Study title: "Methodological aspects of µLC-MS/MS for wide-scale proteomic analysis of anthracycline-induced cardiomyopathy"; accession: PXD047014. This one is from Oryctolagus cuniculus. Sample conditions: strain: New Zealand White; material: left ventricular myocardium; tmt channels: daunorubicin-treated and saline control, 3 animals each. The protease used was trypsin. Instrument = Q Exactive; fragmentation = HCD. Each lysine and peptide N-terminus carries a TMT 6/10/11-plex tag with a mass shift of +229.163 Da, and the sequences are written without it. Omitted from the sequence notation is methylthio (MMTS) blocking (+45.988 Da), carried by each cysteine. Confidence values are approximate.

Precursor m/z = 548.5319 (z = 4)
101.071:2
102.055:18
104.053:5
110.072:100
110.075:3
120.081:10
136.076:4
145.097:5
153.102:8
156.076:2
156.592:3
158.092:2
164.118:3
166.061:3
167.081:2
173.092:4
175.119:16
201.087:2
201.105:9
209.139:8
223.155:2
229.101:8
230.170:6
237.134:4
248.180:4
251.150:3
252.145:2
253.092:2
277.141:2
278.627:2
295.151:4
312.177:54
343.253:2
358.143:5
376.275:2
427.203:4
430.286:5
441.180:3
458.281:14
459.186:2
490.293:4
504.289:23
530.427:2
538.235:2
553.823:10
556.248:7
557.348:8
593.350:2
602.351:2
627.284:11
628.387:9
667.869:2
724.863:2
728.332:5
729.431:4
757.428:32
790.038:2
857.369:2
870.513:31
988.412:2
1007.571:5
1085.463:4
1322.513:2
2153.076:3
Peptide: IDVAEIHVPMETAEDHR
Match probability: 0.99
Next best: none
Modifications: only the fixed ones
Chemical formula: C91[13C]4H152N25[15N]O31S
Share of listed intensity explained: 88%
Bonds covered: 16 of 16
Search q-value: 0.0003
Precursor neutral mass: 2190.098 Da
Order not fixed by the main ion series: none
Annotated peaks:
- y1+, 175.119
- y2+, 312.177
- y2++, 156.592
- y3+, 427.203
- y4+, 556.248
- y4++, 278.627
- y5+, 627.284
- y6+, 728.332
- y7+, 857.369
- y8+, 988.412
- y9+, 1085.463
- b1+, 343.253
- b2+, 458.281
- b3+, 557.348
- b4+, 628.387
- b5+, 757.428
- b6+, 870.513
- b7+, 1007.571
- b7++, 504.289
- b8++, 553.823
- b9++, 602.351
- b10++, 667.869
- y1-NH3+, 158.092
- y2-NH3+, 295.151
- y4-H2O+, 538.235
- b9-H2O++, 593.350
- a2+, 430.286
- a5+, 729.431
- int. TA-CO, 145.097
- int. TA, 173.092
- int. AE, 201.087
- int. PM-CO, 201.105
- int. HV-CO, 209.139
- int. IH-CO, 223.155
- int. PM, 229.101
- int. HV, 237.134
- int. IH, 251.150
- int. DH, 253.092
- int. PME, 358.143
- int. PMET, 459.186
- Imm-E, 102.055
- Imm-M, 104.053
- Imm-H, 110.072
- intact tag, 230.170